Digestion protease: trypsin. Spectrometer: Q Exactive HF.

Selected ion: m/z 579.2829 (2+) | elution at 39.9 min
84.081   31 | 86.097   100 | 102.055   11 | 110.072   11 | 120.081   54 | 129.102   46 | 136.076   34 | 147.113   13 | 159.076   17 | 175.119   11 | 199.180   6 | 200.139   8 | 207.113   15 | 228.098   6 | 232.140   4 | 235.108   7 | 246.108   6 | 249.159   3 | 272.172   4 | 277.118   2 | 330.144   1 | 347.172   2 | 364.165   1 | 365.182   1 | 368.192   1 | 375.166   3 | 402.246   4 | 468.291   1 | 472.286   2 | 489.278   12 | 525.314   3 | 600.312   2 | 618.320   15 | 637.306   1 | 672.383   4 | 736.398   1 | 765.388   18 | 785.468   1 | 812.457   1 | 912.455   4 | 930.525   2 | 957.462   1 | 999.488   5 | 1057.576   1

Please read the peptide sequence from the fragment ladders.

Precursor m/z 579.2829, charge 2+, neutral mass 1156.551 Da.

y series, read from the C-terminus, starting from water plus a proton (19.018):
y1 175.119: +156.101 = R
y2 232.140: +57.021 = G
y4 402.246: +170.106 = maybe A + V, or G + L/I; order not shown
y5 489.278: +87.032 = S
y6 618.320: +129.042 = E
y7 765.388: +147.068 = F
y8 912.455: +147.067 = F
y9 999.488: +87.033 = S
From: last y ion; to: whole peptide (MH+); difference: 158.07 = maybe A + S, or G + T; order not shown

The b ions, taken from the N-terminus, build up from a proton (1.007):
b2 159.076: +158.069 = maybe A + S, or G + T; order not shown
b3 246.108: +87.032 = S

That gives <gap 158.069>SFFES<gap 170.106>GR; these steps do not settle the rest.

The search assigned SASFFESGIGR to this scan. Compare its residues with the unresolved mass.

- SA: calculated 158.069, observed 158.069
- GI: calculated 170.106, observed 170.106
Whole peptide: calculated 1156.551 Da, measured 1156.551.

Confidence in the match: confident, 99%
Fragment annotation: 86.097 -> L/I immonium | 102.055 -> E immonium | 120.081 -> F immonium | 159.076 -> b(2) | 175.119 -> y(1) | 207.113 -> internal SF-28 | 228.098 -> b(3)-18 | 232.140 -> y(2) | 235.108 -> internal SF | 246.108 -> b(3) | 277.118 -> internal FE | 375.166 -> b(4)-18 | 402.246 -> y(4) | 489.278 -> y(5) | 600.312 -> y(6)-18 | 618.320 -> y(6) | 765.388 -> y(7) | 912.455 -> y(8) | 999.488 -> y(9)